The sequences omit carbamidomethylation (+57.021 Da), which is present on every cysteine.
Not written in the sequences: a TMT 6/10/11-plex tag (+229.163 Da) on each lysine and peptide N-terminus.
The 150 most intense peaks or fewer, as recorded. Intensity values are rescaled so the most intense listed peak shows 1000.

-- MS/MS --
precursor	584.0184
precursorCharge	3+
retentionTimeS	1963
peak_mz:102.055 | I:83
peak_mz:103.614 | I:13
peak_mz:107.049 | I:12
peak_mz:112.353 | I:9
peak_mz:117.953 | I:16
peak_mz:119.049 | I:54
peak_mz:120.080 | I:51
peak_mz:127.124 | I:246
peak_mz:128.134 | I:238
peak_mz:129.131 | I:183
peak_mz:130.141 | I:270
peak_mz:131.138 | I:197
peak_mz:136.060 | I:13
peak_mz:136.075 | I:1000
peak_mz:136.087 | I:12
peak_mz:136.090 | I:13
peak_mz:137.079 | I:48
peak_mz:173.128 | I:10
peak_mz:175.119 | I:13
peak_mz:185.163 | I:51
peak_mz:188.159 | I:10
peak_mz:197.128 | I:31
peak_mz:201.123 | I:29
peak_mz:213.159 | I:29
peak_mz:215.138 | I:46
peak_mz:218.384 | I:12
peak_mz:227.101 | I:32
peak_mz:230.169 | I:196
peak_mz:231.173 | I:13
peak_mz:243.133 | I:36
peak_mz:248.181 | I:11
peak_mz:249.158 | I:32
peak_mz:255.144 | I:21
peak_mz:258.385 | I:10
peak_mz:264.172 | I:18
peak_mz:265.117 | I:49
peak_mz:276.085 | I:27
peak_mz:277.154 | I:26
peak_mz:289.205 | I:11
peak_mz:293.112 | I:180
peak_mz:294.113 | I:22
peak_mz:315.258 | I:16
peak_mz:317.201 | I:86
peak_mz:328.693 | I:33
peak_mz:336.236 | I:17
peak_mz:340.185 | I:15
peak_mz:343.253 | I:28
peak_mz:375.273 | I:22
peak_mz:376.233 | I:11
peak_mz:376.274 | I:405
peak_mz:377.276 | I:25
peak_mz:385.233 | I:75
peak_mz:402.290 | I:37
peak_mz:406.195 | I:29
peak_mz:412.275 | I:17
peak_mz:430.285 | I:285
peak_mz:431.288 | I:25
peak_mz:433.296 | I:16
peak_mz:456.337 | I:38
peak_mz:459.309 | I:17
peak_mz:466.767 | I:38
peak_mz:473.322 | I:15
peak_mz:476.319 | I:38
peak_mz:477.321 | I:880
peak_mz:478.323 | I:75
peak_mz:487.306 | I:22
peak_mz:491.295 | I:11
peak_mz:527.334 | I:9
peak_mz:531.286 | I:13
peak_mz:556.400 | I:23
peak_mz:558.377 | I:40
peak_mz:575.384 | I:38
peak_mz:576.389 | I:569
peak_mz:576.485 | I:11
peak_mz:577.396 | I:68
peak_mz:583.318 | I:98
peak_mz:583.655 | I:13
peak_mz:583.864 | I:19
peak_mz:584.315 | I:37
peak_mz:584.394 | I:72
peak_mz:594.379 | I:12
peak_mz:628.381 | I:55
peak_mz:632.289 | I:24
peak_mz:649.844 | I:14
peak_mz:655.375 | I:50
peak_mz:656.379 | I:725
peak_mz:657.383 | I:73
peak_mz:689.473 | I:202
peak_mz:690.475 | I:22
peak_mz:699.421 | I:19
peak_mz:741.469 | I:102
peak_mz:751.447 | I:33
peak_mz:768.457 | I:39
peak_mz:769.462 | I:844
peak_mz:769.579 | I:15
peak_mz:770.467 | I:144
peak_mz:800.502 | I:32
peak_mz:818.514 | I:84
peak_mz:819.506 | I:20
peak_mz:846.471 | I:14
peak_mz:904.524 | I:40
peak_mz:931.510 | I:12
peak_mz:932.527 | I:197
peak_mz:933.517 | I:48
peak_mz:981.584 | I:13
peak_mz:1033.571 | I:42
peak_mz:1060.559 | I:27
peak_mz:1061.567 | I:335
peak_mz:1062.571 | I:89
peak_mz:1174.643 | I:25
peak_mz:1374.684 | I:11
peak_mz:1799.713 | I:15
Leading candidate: SLPELYEIVTK
Probability correct: 0.99
PTMs: only the fixed ones
Molecular formula: C76[13C]8H138N14[15N]2O23
Calculated monoisotopic mass: 1749.0330 Da
Precursor mass error: +0.2 ppm
Matched intensity: 87%
Cleavages seen: 10 of 10
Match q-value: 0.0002
Protein: Alpha-L-fucosidase (FUCA2, E1BS94)
Position in protein: 198-208
Taxon: Gallus gallus
Observed mass: 1749.033 Da
Marked peaks:
mz,ion
136.08,immonium Y
477.32,y2
769.46,b5
656.38,b4
576.39,y3
376.27,y1
1061.57,b7
430.29,b2
130.14,tag reporter
127.12,tag reporter
128.13,tag reporter
689.47,y4
131.14,tag reporter
932.53,b6
230.17,intact tag
129.13,tag reporter
293.11,internal-YE
770.47,b5 iso1
741.47,a5
1062.57,b7 iso1
317.20,b1
818.51,y5
102.06,immonium E
478.32,y2 iso1
657.38,b4 iso1
577.40,y3 iso1
628.38,a4
185.16,internal-IV-CO
265.12,internal-YE-CO
137.08,immonium Y iso1
215.14,internal-EL-CO
1033.57,a7
904.52,a6
558.38,y3-H2O
402.29,a2
243.13,internal-EL
751.45,b5-H2O
800.50,y5-H2O
249.16,internal-LY-CO
227.10,internal-PE
201.12,internal-VT
406.20,internal-ELY
213.16,internal-IV
277.15,internal-LY
431.29,b2 iso1
1174.64,b8
377.28,y1 iso1
632.29,internal-PELYE
690.48,y4 iso1
294.11,internal-YE iso1
412.28,b2-H2O
336.24,y4-H2O²⁺
459.31,y2-H2O
340.19,internal-LPE
231.17,intact tag iso1
981.58,y6
491.30,y6²⁺
289.21,a1
173.13,internal-VT-CO
527.33,b3

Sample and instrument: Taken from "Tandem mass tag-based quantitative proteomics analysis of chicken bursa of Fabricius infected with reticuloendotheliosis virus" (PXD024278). Taxon: Gallus gallus. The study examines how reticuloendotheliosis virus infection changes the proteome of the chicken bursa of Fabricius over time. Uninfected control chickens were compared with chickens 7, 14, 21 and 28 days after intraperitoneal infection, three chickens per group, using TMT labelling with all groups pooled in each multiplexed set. Peptides were produced with trypsin as the protease. The mass spectrometer used was Q Exactive Plus, with HCD as the fragmentation method.